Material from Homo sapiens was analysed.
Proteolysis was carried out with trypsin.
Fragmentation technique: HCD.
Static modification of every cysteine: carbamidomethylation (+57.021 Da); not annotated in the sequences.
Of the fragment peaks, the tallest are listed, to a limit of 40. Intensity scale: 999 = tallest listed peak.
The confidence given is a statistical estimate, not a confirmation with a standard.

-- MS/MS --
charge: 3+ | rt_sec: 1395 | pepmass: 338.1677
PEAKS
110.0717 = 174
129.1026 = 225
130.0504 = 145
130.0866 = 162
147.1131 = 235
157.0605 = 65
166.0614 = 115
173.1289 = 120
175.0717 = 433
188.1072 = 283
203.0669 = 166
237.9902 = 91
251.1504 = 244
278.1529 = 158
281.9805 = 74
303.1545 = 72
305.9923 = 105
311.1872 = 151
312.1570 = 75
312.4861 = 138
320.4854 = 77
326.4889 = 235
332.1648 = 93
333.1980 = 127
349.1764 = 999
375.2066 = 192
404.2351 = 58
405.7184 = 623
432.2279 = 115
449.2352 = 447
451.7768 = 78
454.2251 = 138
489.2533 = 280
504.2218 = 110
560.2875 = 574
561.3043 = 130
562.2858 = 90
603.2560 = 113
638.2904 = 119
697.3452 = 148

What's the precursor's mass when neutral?
1011.481 Da, the result of (m/z minus 1.00728) times 3.

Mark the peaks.
y1 +K (147.1131), y2 +M (278.1529), y3 +P (375.2066), y3(2+) (188.1072), y4 +G (432.2279), y5 +G (489.2533), y6 +A (560.2875), y7 +H (697.3452), y7(2+) (349.1764), y8(2+) +I (405.7184), y9(2+) +S (449.2352), b2 +DS (203.0669), b7 (638.2904), y1-H2O (129.1026), y1-NH3 (130.0866), a2 (175.0717), p-H2O(3+) (332.1648), internal IH (251.1504), Imm-H (110.0717)

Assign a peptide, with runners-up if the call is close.
DSIHAGGPMK [0.99]

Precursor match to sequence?
Calculated m/z: 338.1675; error: +0.5 ppm.

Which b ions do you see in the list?
b2 and b7.

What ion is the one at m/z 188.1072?
m/z 188.1072 is labelled y3(2+), which refers to the last 3 residues (PMK), charge 2+.